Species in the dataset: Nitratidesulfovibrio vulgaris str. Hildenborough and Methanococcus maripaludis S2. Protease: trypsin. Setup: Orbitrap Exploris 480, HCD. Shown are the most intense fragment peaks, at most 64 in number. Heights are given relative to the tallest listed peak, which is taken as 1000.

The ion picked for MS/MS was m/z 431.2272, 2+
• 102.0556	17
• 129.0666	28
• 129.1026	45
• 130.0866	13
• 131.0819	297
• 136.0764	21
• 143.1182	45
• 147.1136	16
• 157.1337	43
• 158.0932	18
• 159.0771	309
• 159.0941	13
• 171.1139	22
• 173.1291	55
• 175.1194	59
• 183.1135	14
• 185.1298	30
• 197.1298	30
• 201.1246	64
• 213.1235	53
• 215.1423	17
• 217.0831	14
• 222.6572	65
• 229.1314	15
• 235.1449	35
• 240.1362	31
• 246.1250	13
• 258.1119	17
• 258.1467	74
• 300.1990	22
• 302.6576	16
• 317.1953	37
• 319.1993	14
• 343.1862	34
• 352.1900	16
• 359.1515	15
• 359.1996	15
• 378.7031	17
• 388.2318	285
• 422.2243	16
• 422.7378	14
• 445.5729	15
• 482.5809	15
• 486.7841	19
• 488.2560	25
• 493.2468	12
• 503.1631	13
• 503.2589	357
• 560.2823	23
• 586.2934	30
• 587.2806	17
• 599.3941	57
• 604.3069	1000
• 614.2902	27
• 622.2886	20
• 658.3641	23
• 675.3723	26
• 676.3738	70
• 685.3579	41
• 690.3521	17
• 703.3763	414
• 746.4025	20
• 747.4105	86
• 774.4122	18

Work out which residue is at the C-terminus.
The residue is arginine (R).

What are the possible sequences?
* SAVTDAAAR - very strong, 99%

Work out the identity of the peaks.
[(604.3069, "y_6"), (703.3763, "y_7"), (503.2589, "y_5"), (159.0771, "b_2"), (131.0819, "a_2"), (388.2318, "y_4"), (258.1467, "b_3"), (201.1246, "internal VT"), (175.1194, "y_1"), (173.1291, "internal VT-CO"), (143.1182, "internal AV-CO"), (317.1953, "y_3"), (343.1862, "y_7-H2O^2"), (240.1362, "b_3-H2O"), (586.2934, "y_6-H2O"), (171.1139, "internal AV"), (158.0932, "y_1-NH3"), (774.4122, "y_8"), (587.2806, "y_6-NH3"), (378.7031, "y_8-H2O^2"), (258.1119, "internal DAA"), (302.6576, "y_6^2"), (352.1900, "y_7^2"), (422.2243, "precursor-H2O^2"), (229.1314, "y_2-NH3"), (217.0831, "internal TD"), (183.1135, "internal VT-H2O")]

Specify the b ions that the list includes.
b2 and b3.

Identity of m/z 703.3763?
m/z 703.3763 is identified as y_7, representing the last 7 residues (VTDAAAR), charge 1+.

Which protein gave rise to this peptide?
Malonyl CoA-acyl carrier protein transacylase (fabD, Q72CN4, Nitratidesulfovibrio vulgaris), residues 177 to 185.

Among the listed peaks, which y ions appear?
y1, y3, y4, y5, y6, y7 and y8.